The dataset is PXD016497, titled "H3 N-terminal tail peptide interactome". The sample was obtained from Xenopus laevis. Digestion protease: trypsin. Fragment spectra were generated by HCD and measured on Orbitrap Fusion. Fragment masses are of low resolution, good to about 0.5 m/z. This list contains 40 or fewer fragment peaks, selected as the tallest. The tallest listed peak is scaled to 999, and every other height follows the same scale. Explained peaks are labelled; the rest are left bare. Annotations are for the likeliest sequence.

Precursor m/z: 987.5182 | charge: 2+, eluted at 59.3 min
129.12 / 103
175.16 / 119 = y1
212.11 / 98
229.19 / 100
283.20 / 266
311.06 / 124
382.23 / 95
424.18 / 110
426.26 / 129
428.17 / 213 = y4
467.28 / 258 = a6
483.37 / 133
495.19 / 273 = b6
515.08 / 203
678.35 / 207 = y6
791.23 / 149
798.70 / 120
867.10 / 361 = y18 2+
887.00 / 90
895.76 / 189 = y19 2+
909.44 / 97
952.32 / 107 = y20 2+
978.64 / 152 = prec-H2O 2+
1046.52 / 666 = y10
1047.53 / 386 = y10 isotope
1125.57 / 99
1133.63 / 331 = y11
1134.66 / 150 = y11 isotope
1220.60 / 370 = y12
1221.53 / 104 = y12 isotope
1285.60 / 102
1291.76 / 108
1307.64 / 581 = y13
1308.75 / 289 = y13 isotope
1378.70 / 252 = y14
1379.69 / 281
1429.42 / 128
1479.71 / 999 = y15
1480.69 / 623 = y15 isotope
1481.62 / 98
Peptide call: ALGPGVTASSSPSALYSPVGR (prob. 99%)
Modifications: none | Formula: C86H140N24O29 | Monoisotopic mass: 1973.0218 Da | Backbone bonds with an ion: 12 of 20 | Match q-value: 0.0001 | Source protein: Nuclear pore complex protein Nup133 (XELAEV_18018579mg, A0A974DD84) | Location: 27-47 | Neutral mass: 1973.022 Da | Residues the ladder does not order: P4-V6, P12-L15, Y16-S17, P18-G20